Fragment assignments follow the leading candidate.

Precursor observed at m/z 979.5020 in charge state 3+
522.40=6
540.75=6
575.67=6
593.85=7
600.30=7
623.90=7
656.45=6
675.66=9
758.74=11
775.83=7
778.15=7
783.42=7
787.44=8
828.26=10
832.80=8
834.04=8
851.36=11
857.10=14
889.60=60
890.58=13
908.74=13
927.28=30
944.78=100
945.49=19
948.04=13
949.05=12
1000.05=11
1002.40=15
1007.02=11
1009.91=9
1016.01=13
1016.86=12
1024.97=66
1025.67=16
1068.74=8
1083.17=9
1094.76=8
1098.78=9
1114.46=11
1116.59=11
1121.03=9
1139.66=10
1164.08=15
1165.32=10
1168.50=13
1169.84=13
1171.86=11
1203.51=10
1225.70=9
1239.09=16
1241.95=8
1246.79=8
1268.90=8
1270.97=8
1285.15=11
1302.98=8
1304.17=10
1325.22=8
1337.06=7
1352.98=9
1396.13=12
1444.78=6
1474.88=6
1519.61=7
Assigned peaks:
y8	889.60
y9	1002.40
y11	1246.79
y11++	623.90
y13	1474.88
b20++	1024.97
b22++	1116.59
b24++	1239.09
b25++	1302.98
b27++	1396.13
b5-H2O	522.40
b15-H2O	1444.78
y8 13C	890.58
Best match: [+42.0106]-LLGLTAFGTTSSATVNNPFLPSEDQVSK
Chance of being right: 30%
Also possible: n/a

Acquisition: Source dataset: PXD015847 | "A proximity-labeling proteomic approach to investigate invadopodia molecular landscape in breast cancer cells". Sampled organism(s): Homo sapiens. BioID proximity biotinylation was used to map the in-cell neighbours of the invadopodia protein Tks5 in MDA-MB-231 breast cancer cells seeded on gelatin. Biotinylated proteins captured from cells expressing full-length Tks5-BirA*, PX-domain-deleted Tks5-BirA* (short form, not localized to invadopodia) or BirA* alone were compared by label-free quantification, with biological duplicates each injected three times. The sample: strain: MDA-MB-231; material: cells; extract: avidin pulldown of biotinylated proteins. The protease used was trypsin. These spectra were measured on LTQ Orbitrap Velos. Expect fragment mass errors of up to 0.5 m/z.